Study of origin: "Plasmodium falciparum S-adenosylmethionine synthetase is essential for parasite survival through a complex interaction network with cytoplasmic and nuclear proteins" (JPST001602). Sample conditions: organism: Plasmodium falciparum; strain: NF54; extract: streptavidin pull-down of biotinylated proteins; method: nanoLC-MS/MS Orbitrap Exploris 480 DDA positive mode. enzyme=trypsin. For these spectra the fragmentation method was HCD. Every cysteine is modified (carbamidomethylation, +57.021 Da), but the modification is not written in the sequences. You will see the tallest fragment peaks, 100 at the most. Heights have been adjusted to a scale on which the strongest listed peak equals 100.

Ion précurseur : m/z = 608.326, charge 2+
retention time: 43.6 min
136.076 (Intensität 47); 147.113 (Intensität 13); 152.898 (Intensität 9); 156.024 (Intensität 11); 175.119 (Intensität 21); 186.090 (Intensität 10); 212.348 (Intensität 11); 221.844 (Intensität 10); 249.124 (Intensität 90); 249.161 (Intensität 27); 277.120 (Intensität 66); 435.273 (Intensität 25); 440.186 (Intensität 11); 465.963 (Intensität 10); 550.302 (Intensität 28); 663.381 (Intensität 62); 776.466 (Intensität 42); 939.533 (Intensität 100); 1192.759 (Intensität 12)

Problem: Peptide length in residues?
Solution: A total of 9 residues.

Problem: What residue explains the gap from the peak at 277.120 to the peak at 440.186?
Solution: With a residue mass of 163.063, tyrosine (Y) matches the gap of 163.066.

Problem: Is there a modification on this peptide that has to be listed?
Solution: No, nothing to report.

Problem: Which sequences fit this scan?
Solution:
#1 FEYILDFLR, 0.99

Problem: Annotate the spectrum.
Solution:
175.119: y1
435.273: y3
550.302: y4
663.381: y5
776.466: y6
939.533: y7
277.120: b2
440.186: b3
249.124: a2
136.076: immonium Y